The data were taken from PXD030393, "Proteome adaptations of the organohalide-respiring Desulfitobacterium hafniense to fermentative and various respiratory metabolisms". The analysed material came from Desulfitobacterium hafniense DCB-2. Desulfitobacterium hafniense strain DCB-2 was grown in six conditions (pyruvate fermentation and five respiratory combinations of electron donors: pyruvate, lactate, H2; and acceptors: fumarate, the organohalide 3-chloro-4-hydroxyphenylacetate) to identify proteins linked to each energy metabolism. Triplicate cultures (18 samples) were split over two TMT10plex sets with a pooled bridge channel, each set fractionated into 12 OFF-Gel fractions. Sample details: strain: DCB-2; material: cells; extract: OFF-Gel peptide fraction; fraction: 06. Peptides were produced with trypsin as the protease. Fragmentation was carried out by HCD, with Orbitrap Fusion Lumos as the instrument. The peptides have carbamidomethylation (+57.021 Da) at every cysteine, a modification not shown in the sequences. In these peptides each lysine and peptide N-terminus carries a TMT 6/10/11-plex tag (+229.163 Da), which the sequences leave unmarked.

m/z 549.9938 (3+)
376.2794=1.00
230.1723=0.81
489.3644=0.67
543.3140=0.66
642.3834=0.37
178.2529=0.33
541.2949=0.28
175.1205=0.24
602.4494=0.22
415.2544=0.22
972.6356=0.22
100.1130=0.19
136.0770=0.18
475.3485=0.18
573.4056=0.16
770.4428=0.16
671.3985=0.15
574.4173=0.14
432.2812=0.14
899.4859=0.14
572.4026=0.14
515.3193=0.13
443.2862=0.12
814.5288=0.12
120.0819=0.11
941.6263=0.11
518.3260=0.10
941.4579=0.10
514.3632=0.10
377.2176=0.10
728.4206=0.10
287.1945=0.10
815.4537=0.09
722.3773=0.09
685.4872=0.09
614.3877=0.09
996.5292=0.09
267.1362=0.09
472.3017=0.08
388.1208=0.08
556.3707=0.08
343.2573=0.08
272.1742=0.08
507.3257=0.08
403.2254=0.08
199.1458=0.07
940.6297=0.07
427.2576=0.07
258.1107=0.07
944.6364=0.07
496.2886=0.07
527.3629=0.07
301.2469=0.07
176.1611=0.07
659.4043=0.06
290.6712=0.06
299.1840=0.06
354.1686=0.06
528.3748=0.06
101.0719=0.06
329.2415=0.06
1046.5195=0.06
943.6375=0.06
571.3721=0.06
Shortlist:
- GQQVQEM(+15.99)ILK - 99%
PTMs: oxidation on M7
Monoisotopic mass: 1646.9431 Da
Error: +10.0 ppm
Share of listed intensity explained: 49%
Measured neutral mass: 1646.960 Da
Interpreted peaks: 376.28 is y1+, 230.17 is whole tag, 489.36 is y2+, 543.31 is b3+, 642.38 is b4+, 602.45 is y3+, 415.25 is b2+, 770.44 is b5+, 899.49 is b6+, 515.32 is a3+, 814.53 is y5-CH4SO+, 287.19 is b1+, 685.49 is y4-CH4SO+, 614.39 is a4+, 101.07 is immonium Q, 1046.52 is b7+